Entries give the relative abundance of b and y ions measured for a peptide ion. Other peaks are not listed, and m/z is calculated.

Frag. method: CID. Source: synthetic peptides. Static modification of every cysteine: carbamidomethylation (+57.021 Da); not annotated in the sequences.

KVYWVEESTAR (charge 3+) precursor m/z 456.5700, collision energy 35
174.106 1 y3++
175.119 14 y1+
196.121 1 b3++
217.622 8 y4++
228.171 8 b2+
246.156 25 y2+
282.143 21 y5++
289.160 2 b4++
338.694 45 b5++
347.204 87 y3+
391.234 22 b3+
396.198 14 y7++
403.216 85 b6++
434.236 83 y4+
467.737 70 b7++
489.238 12 y8++
511.253 29 b8++
561.777 20 b9++
563.278 100 y5+
570.770 7 y9++
577.313 44 b4+
597.295 9 b10++
620.304 7 y10++
676.382 99 b5+
692.321 48 y6+
791.389 1 y7+
805.424 37 b6+
934.467 5 b7+
977.469 1 y8+
1021.499 1 b8+
1140.532 1 y9+

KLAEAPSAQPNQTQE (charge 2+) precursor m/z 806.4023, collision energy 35
242.186 1 b2+
276.119 2 y2+
313.223 1 b3+
377.167 3 y3+
442.266 8 b4+
497.272 1 b10++
505.225 1 y4+
513.303 22 b5+
554.293 1 b11++
610.356 1 b6+
618.323 2 b12++
619.268 1 y5+
668.846 3 b13++
697.388 6 b7+
716.321 87 y6+
732.876 23 b14++
768.425 31 b8+
844.380 18 y7+
896.484 100 b9+
915.417 3 y8+
993.536 2 b10+
1002.449 2 y9+
1099.501 42 y10+
1107.579 6 b11+
1170.539 16 y11+
1235.638 15 b12+
1299.581 3 y12+
1336.686 10 b13+
1370.618 2 y13+
1464.744 1 b14+
1483.702 1 y14+

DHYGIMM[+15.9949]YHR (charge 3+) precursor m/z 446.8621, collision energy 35
156.593 2 y2++
175.119 17 y1+
237.093 2 b4++
238.124 4 y3++
253.093 56 b2+
293.635 1 b5++
312.178 29 y2+
359.155 3 b6++
377.162 36 y5++
416.156 21 b3+
432.673 10 b7++
433.704 7 y6++
462.215 44 y7++
473.178 7 b4+
475.241 50 y3+
514.204 1 b8++
543.747 100 y8++
582.734 9 b9++
586.262 32 b5+
612.276 2 y9++
622.277 25 y4+
717.302 18 b6+
753.317 9 y5+
864.338 4 b7+
866.401 1 y6+
923.423 1 y7+
1027.401 1 b8+

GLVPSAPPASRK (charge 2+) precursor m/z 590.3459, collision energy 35
171.113 1 b2+
270.181 3 b3+
303.214 1 y2+
328.198 3 y6++
363.716 2 y7++
367.234 1 b4+
390.246 1 y3+
407.233 1 y8++
454.266 1 b5+
455.759 100 y9++
461.283 1 y4+
505.293 9 y10++
517.293 1 b11++
525.303 8 b6+
558.336 4 y5+
561.835 1 y11++
622.356 1 b7+
655.389 27 y6+
719.409 1 b8+
726.426 3 y7+
790.446 1 b9+
813.458 3 y8+
877.478 1 b10+
910.510 24 y9+
1009.579 1 y10+
1033.579 1 b11+

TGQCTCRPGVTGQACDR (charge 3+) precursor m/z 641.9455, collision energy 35
261.110 1 y4++
287.135 4 b3+
290.146 1 y2+
325.140 1 y5++
353.650 1 y6++
404.174 4 y7++
432.676 3 b7++
447.166 4 b4+
450.177 4 y3+
453.709 1 y8++
481.203 1 b8++
482.219 1 y9++
509.713 2 b9++
521.214 8 y4+
530.746 11 y10++
548.213 2 b5+
559.247 16 b10++
608.796 13 y11++
609.771 15 b11++
649.272 2 y5+
688.812 32 y12++
702.311 4 b13++
706.294 14 y6+
708.244 2 b6+
737.830 3 b14++
739.335 45 y13++
807.341 18 y7+
817.845 1 b15++
819.351 100 y14++
864.345 5 b7+
875.359 8 b16++
883.380 8 y15++
906.410 2 y8+
911.891 5 y16++
963.431 1 y9+
1018.419 1 b9+
1060.484 7 y10+
1117.488 2 b10+
1216.585 1 y11+
1218.535 1 b11+
1275.557 1 b12+
1403.615 1 b13+

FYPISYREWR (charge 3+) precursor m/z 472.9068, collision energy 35
175.119 1 y1+
311.139 12 b2+
323.675 1 y4++
361.198 1 y2+
405.206 1 y5++
408.192 1 b3+
448.722 1 y6++
464.240 1 b7++
490.241 1 y3+
505.264 1 y7++
521.276 1 b4+
553.791 100 y8++
608.308 1 b5+
635.322 1 y9++
646.342 1 y4+
771.371 1 b6+
809.405 1 y5+
896.437 1 y6+

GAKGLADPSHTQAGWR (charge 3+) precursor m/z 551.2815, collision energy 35
175.119 1 y1+
214.137 1 b5++
245.132 1 y4++
249.655 1 b6++
257.161 2 b3+
307.169 1 b7++
309.161 1 y5++
314.182 2 b4+
355.695 1 b8++
359.685 1 y6++
361.198 1 y2+
399.211 1 b9++
418.220 3 y3+
427.266 7 b5+
428.215 13 y7++
467.741 8 b10++
471.731 2 y8++
489.257 5 y4+
498.303 4 b6+
518.265 5 b11++
520.257 100 y9++
577.771 3 y10++
582.294 2 b12++
613.289 78 y11++
613.330 78 b7+
617.315 6 y5+
646.323 1 b14++
669.831 9 y12++
698.342 66 y13++
710.383 1 b8+
718.363 11 y6+
739.363 1 b15++
762.389 4 y14++
797.415 3 b9+
855.422 2 y7+
934.474 1 b10+
942.454 1 y8+
1035.522 1 b11+
1039.507 1 y9+
1154.534 1 y10+
1163.580 1 b12+
1225.571 1 y11+

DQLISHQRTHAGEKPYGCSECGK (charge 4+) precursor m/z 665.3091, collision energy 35
204.134 4 y2+
244.093 80 b2+
247.107 1 y4++
326.842 2 b8+++
357.177 64 b3+
364.165 25 y3+
395.839 3 y10+++
399.149 1 y7++
406.211 3 b10+++
411.709 1 b7++
438.853 5 y11+++
448.897 2 b12+++
457.860 1 y12+++
470.261 16 b4+
489.759 16 b8++
493.208 13 y4+
527.226 11 y14+++
529.208 74 y9++
534.610 7 b14+++
540.283 11 b9++
557.293 8 b5+
566.961 44 b15+++
580.240 46 y5+
593.255 29 y10++
608.813 29 b10++
612.942 51 y16+++
621.315 27 b16+++
644.331 35 b11++
657.776 18 y11++
672.842 4 b12++
686.287 22 y12++
693.666 1 b18+++
694.352 21 b6+
701.315 100 y18+++
721.806 49 y13++
737.363 19 b13++
740.270 17 y6+
790.335 15 y14++
797.292 51 y7+
801.411 65 b14++
819.034 13 b21+++
822.410 11 b7+
838.041 19 b22+++
840.859 13 y15++
848.401 3 y22+++
918.909 3 y16++
931.469 4 b16++
960.355 24 y8+
978.512 1 b8+
982.939 4 y17++
1051.468 2 y18++
1057.408 69 y9+
1079.559 2 b9+
1083.511 3 b19++
1094.984 2 y19++
1151.526 1 y20++
1185.503 2 y10+
1216.618 1 b10+
1287.655 2 b11+
1314.545 1 y11+
1371.567 2 y12+
1442.604 1 y13+

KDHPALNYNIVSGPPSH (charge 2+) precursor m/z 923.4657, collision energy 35
340.162 8 y3+
381.188 23 b3+
397.214 1 y8++
437.214 48 y4+
454.235 1 y9++
470.238 1 b8++
478.241 1 b4+
494.236 36 y5+
527.259 1 b9++
549.278 4 b5+
581.268 57 y6+
633.336 1 b11++
649.330 1 y12++
662.362 18 b6+
676.852 1 b12++
680.336 41 y7+
684.849 1 y13++
705.362 2 b13++
733.375 22 y14++
753.889 5 b14++
776.405 13 b7+
793.420 100 y8+
801.905 85 y15++
802.415 85 b15++
845.931 30 b16++
859.418 32 y16++
907.463 18 y9+
939.468 9 b8+
1053.511 11 b9+
1070.526 23 y10+
1166.595 34 b10+
1184.569 32 y11+
1265.664 61 b11+
1297.654 17 y12+
1352.696 33 b12+
1368.691 16 y13+
1409.717 33 b13+
1465.743 69 y14+
1506.770 5 b14+
1602.802 3 y15+
1603.823 2 b15+
1690.855 5 b16+
1717.829 1 y16+

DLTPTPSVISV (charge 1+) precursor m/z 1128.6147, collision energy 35
318.202 1 y3+
330.166 1 b3+
417.271 1 y4+
427.219 1 b4+
504.303 1 y5+
528.266 1 b5+
601.356 50 y6+
625.319 2 b6+
702.403 2 y7+
712.351 3 b7+
799.456 100 y8+
811.420 27 b8+
900.504 35 y9+
924.504 56 b9+
1011.536 21 b10+
1013.588 1 y10+

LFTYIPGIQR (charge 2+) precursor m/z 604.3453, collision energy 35
175.119 1 y1+
261.160 8 b2+
285.672 1 y5++
303.178 3 y2+
342.214 1 y6++
362.207 6 b3+
416.262 2 y3+
423.745 1 y7++
473.283 4 y4+
474.269 8 y8++
525.271 9 b4+
547.803 2 y9++
570.336 100 y5+
638.355 45 b5+
683.420 16 y6+
735.408 2 b6+
792.429 1 b7+
846.483 10 y7+
905.513 3 b8+
947.531 33 y8+
1033.572 2 b9+
1094.599 1 y9+

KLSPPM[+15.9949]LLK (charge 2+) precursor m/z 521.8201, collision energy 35
147.113 1 y1+
242.186 17 b2+
260.197 2 y2+
262.166 1 b5++
329.218 10 b3+
335.683 2 b6++
357.715 6 y6++
373.281 2 y3+
392.225 5 b7++
401.231 1 y7++
426.271 1 b4+
448.767 3 b8++
457.773 1 y8++
617.369 4 y5+
670.359 2 b6+
714.422 44 y6+
783.443 12 b7+
801.454 100 y7+
896.527 14 b8+
914.538 61 y8+